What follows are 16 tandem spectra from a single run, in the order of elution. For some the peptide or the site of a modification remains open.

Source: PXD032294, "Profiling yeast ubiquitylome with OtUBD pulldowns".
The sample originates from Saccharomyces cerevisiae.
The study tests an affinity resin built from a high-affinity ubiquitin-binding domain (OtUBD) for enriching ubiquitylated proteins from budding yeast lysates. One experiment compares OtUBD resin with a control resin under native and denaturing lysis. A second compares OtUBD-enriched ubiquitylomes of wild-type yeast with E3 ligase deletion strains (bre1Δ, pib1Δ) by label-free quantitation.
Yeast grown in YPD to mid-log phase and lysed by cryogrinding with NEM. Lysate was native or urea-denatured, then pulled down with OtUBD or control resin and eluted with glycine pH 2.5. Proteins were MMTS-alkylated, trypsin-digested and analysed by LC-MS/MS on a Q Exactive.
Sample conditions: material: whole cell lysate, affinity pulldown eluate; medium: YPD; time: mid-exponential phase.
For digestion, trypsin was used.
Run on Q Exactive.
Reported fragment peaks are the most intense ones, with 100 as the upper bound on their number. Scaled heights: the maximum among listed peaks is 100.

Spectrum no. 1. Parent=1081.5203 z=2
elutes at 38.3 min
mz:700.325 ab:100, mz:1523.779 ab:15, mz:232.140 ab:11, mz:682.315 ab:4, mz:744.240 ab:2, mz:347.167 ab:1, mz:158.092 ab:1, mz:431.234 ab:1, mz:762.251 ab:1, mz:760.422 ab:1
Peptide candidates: no reliable match
Observed mass: 2161.026 Da

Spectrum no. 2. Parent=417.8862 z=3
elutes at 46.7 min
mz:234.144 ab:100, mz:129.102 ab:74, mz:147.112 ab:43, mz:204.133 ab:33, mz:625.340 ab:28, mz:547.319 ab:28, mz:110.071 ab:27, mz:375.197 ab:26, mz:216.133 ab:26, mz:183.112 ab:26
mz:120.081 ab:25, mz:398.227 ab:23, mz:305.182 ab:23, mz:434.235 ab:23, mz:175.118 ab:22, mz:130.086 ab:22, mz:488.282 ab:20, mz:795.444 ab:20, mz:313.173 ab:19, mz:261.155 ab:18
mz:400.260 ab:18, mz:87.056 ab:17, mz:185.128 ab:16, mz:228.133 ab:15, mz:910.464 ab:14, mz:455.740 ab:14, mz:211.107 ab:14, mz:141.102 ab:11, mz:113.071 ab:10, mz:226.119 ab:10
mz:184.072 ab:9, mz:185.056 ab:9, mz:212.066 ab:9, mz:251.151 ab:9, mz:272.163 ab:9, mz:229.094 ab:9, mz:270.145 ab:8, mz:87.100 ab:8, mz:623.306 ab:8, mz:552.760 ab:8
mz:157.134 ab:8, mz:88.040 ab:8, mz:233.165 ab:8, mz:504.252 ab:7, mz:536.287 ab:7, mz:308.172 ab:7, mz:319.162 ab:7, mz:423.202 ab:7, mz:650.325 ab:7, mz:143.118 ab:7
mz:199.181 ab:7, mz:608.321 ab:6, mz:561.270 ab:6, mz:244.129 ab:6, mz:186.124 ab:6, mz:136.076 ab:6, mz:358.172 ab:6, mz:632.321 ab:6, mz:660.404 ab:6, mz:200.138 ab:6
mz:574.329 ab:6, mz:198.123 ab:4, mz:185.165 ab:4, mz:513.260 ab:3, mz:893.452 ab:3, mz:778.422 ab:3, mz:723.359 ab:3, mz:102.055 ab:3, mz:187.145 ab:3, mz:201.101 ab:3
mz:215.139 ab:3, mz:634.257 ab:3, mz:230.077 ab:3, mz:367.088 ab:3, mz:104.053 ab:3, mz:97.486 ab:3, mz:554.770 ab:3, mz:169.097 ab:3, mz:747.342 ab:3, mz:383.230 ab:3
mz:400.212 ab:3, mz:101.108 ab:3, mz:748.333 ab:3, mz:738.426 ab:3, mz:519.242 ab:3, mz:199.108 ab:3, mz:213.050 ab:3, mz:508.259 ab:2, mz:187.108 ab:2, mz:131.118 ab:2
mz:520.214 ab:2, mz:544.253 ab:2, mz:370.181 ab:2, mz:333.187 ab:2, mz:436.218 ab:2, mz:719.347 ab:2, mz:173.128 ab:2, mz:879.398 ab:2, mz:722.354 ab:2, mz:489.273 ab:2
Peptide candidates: no peptide assigned
Observed mass: 1250.637 Da

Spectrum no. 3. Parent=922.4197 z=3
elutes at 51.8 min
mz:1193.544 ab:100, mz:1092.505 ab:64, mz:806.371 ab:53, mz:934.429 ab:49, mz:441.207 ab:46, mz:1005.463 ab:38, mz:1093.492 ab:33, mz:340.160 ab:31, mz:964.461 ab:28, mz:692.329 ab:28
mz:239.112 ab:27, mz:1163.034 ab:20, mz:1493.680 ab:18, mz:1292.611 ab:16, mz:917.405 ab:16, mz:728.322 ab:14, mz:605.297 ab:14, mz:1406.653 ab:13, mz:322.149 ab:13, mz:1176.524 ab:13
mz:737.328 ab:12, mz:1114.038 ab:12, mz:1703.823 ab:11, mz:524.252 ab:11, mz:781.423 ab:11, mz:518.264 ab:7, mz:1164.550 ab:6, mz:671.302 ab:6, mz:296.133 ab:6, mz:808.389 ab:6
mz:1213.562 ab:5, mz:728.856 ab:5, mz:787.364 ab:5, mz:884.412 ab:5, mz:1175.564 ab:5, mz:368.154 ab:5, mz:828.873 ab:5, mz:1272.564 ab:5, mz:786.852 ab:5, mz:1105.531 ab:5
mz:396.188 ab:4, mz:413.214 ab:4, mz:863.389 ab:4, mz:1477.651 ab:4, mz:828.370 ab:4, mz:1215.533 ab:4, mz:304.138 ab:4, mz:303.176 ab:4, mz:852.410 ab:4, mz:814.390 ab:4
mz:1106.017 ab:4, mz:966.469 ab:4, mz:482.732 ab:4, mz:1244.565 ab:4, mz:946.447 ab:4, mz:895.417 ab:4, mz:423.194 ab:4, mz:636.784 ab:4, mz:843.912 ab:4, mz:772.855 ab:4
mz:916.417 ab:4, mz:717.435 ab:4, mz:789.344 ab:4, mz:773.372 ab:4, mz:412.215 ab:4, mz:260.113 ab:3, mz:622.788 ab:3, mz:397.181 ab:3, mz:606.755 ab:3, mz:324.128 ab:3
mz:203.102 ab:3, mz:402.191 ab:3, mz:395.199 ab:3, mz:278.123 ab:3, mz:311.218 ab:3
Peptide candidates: unassigned
Observed mass: 2764.237 Da

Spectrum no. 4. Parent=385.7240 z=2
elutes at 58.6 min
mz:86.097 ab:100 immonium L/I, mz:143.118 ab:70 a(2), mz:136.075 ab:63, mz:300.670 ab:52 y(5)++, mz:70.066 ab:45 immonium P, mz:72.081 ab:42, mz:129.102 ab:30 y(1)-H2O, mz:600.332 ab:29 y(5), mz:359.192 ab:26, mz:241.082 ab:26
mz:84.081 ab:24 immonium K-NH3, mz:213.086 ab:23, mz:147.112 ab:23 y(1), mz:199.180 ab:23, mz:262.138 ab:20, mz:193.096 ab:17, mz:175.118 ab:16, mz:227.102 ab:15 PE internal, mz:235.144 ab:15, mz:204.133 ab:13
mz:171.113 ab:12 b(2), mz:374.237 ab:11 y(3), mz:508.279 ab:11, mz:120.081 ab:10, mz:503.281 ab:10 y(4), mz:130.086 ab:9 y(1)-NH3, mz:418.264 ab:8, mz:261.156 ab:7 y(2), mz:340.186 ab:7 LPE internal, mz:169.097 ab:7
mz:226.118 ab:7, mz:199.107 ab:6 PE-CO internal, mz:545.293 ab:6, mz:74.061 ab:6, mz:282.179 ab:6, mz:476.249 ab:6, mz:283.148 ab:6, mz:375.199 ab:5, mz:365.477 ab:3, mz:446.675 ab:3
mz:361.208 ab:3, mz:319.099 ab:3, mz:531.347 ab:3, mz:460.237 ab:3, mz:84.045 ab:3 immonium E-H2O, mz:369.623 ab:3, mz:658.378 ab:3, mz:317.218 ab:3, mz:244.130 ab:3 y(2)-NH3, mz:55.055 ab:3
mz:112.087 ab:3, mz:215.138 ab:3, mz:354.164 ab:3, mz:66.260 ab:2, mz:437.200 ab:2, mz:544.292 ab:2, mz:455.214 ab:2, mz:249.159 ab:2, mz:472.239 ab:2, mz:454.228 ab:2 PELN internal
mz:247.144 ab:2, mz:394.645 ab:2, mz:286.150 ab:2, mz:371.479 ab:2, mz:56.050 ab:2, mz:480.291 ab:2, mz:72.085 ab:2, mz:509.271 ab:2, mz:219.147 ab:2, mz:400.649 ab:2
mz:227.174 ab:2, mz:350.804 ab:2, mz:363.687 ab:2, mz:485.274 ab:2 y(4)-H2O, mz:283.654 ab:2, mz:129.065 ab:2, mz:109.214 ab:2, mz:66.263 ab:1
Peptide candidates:
* GLPELNK | 0.75
* something unlisted | 0.25
Observed mass: 769.433 Da

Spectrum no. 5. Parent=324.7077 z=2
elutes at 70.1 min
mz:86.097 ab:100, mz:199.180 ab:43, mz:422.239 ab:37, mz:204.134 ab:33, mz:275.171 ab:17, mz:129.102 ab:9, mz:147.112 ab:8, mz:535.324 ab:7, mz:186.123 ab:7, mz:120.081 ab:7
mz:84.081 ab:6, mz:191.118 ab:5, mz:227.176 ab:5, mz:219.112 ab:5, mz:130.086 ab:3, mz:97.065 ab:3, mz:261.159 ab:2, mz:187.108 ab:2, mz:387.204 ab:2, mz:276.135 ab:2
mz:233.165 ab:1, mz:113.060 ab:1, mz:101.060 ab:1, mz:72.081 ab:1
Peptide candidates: no reliable match
Observed mass: 647.401 Da

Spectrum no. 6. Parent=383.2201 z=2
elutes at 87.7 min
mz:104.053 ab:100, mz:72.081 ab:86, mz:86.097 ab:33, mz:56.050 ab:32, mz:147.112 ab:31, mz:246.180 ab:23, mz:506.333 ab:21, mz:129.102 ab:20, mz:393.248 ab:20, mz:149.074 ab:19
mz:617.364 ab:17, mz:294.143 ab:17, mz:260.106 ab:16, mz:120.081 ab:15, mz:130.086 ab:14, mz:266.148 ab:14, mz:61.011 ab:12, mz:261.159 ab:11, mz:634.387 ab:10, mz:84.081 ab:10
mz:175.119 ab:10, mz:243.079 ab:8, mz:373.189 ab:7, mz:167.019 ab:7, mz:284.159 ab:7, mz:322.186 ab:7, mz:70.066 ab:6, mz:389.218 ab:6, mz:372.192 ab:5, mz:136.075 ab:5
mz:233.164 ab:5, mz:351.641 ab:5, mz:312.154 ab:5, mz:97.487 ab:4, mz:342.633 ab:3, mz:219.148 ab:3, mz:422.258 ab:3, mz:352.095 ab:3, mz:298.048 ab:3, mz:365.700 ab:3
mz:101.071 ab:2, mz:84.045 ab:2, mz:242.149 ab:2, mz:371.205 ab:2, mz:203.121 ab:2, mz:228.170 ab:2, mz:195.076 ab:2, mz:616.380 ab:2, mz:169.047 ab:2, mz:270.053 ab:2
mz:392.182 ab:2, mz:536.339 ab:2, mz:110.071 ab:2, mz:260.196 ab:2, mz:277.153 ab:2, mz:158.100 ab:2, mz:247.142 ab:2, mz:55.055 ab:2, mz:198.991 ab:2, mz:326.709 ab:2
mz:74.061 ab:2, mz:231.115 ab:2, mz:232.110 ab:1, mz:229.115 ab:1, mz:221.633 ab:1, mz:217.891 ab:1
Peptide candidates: no reliable match
Observed mass: 764.426 Da

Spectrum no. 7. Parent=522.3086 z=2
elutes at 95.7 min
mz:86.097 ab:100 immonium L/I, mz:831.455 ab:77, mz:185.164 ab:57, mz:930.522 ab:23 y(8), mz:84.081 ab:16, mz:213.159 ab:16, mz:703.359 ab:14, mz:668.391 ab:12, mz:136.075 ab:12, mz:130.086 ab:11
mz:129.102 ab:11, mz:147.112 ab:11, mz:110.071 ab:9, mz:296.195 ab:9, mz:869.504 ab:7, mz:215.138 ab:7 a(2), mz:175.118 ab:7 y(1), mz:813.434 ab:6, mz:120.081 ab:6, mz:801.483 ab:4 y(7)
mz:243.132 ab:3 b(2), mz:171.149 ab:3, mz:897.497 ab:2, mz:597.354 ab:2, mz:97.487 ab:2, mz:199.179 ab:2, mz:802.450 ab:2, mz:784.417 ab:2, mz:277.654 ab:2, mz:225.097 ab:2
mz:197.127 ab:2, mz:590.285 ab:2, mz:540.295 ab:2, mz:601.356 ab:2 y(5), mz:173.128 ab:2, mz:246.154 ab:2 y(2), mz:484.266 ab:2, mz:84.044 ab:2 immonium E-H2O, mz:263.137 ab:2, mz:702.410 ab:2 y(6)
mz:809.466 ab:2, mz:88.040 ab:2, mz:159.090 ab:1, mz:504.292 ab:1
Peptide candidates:
* LEVTIIEAR | 0.80
* something unlisted | 0.20
Observed mass: 1042.603 Da

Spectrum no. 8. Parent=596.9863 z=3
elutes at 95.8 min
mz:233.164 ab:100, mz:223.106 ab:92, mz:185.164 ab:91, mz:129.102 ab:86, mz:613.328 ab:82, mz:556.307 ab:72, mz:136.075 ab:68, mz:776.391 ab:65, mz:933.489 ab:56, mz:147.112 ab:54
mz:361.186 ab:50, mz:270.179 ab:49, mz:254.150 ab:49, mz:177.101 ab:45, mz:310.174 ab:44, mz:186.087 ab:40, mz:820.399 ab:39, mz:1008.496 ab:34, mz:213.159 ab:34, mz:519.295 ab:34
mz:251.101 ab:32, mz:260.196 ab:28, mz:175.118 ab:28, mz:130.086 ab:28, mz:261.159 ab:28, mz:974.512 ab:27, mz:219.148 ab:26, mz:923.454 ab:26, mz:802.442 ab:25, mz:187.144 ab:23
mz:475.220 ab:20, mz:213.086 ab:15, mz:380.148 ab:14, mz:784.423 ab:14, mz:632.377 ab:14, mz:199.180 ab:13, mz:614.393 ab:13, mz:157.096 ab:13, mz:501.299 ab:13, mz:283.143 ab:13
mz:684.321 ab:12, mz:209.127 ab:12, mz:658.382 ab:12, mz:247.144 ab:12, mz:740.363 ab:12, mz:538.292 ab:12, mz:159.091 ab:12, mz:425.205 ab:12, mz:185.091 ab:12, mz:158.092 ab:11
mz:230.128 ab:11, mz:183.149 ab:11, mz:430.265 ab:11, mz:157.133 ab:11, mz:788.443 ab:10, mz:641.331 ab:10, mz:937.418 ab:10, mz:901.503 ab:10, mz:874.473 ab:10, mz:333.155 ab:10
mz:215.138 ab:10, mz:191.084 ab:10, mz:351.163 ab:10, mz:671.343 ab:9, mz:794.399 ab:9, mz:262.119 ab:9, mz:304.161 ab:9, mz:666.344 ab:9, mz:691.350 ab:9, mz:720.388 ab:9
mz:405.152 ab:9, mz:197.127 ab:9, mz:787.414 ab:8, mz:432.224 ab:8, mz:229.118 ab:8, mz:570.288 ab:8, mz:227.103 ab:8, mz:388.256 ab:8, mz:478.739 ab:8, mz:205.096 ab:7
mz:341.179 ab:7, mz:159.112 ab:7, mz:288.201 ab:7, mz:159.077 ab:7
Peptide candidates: unidentified
Observed mass: 1787.937 Da

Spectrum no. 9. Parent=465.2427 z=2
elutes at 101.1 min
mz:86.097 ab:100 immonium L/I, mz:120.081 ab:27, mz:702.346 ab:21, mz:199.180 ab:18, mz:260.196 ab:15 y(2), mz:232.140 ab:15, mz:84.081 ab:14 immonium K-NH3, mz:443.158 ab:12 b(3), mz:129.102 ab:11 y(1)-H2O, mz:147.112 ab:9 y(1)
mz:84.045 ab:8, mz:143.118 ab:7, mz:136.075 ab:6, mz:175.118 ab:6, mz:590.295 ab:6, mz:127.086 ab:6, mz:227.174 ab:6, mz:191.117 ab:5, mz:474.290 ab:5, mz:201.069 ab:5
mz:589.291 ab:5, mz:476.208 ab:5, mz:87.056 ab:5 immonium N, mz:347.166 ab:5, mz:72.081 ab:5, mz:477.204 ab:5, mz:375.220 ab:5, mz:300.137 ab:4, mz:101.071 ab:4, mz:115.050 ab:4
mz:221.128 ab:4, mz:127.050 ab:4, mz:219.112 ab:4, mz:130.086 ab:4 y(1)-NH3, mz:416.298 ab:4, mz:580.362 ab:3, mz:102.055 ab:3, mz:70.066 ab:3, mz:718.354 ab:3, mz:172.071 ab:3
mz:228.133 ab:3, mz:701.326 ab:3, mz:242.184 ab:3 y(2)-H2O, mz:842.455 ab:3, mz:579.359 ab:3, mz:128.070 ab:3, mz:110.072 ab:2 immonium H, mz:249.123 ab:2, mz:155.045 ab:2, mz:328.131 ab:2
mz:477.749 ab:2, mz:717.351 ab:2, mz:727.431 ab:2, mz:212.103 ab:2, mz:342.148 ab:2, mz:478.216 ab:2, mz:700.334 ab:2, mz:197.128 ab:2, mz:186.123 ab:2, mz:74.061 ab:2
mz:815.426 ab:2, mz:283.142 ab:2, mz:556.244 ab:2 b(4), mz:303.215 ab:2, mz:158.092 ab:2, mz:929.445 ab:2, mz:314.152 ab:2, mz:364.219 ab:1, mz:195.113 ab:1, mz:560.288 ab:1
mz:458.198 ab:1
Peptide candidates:
* C[Methylthio]HRLNLK | 0.45
* something unlisted | 0.55
Observed mass: 928.471 Da

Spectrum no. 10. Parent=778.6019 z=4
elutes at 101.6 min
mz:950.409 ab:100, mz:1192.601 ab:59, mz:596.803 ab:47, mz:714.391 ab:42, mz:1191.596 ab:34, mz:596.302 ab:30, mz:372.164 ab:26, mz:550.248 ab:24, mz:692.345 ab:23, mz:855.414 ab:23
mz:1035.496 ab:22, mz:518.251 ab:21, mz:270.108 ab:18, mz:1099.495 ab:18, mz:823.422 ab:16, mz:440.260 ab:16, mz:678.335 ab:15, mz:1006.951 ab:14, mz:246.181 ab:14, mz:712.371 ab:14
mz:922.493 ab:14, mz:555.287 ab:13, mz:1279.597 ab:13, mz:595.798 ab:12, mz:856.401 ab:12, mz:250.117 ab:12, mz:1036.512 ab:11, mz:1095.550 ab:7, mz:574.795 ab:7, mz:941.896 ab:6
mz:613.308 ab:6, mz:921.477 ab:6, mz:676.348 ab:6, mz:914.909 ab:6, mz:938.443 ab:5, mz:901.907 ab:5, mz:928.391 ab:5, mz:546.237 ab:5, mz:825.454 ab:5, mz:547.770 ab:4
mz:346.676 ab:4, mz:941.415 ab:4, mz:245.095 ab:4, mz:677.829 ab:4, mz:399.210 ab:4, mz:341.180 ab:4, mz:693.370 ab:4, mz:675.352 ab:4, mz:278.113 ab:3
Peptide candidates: not identified
Observed mass: 3110.378 Da

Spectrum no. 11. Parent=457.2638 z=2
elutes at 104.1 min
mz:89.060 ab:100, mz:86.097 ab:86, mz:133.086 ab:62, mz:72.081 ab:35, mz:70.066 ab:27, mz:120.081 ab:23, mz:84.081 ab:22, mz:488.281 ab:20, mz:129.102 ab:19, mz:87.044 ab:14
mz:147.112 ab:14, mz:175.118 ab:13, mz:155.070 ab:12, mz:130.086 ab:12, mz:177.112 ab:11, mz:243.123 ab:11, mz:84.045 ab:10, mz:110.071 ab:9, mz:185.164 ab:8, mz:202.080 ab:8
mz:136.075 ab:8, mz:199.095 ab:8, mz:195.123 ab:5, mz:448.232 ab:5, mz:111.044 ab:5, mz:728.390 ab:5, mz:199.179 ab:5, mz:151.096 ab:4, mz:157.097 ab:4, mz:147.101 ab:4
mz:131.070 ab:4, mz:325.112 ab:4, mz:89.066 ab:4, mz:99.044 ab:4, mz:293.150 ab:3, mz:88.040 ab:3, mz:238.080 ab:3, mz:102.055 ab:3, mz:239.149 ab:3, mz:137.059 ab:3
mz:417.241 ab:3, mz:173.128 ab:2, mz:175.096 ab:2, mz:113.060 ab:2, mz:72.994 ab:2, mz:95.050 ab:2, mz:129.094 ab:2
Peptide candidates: no confident match
Observed mass: 912.513 Da

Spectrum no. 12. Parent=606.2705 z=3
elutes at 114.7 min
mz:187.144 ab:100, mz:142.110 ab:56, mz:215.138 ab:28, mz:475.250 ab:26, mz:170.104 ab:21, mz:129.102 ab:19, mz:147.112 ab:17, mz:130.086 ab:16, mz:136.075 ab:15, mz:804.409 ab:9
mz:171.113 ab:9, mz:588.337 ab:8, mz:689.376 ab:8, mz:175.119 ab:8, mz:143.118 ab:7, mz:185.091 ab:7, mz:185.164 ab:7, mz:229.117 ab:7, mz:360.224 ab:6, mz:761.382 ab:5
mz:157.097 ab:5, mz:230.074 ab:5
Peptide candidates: no reliable match
Observed mass: 1815.790 Da

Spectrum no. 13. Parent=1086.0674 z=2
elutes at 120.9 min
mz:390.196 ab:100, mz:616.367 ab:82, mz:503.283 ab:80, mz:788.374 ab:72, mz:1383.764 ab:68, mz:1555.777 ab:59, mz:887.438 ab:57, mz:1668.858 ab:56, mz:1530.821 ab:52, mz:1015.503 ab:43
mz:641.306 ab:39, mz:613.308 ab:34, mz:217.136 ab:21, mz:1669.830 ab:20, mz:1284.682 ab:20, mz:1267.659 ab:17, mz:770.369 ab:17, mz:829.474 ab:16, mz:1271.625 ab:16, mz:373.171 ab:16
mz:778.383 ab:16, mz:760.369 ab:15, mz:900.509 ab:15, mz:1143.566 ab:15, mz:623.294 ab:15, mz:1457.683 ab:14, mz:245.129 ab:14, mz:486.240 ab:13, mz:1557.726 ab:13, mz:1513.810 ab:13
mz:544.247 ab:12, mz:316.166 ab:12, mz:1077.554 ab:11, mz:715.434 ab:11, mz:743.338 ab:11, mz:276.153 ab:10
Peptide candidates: unidentified
Observed mass: 2170.120 Da

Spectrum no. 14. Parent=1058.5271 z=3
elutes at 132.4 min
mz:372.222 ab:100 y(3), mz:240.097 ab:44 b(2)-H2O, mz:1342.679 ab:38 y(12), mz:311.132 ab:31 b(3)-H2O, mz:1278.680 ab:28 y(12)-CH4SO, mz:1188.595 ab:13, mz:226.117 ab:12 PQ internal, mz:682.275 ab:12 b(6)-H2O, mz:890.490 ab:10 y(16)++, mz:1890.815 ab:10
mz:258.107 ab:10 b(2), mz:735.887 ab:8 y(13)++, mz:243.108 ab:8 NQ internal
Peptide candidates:
* EQAENQVDEFGFPVLKPVM[Oxidation]NQSNALPQK | 0.60
* something unlisted | 0.40
Observed mass: 3172.559 Da

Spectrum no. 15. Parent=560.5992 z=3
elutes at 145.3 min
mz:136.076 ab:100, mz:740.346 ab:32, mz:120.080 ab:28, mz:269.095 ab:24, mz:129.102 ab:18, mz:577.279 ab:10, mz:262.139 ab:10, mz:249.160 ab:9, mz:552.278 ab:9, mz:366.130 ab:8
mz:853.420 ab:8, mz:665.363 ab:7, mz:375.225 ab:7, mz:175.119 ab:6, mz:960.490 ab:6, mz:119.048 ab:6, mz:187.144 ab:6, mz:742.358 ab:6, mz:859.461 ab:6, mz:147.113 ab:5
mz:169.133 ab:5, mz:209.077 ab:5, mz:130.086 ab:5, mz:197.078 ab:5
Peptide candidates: not identified
Observed mass: 1678.776 Da

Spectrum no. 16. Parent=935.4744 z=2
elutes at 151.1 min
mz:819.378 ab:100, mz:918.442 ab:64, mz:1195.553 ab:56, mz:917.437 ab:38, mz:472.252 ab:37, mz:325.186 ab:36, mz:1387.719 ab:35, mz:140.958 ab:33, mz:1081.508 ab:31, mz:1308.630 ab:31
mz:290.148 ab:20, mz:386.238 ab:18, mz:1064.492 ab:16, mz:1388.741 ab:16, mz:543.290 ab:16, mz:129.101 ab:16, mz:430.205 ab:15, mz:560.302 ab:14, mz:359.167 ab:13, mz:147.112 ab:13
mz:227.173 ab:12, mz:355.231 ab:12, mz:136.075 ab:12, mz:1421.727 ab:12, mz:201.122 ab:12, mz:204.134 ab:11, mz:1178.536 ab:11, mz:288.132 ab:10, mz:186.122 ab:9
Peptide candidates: no reliable match
Observed mass: 1868.934 Da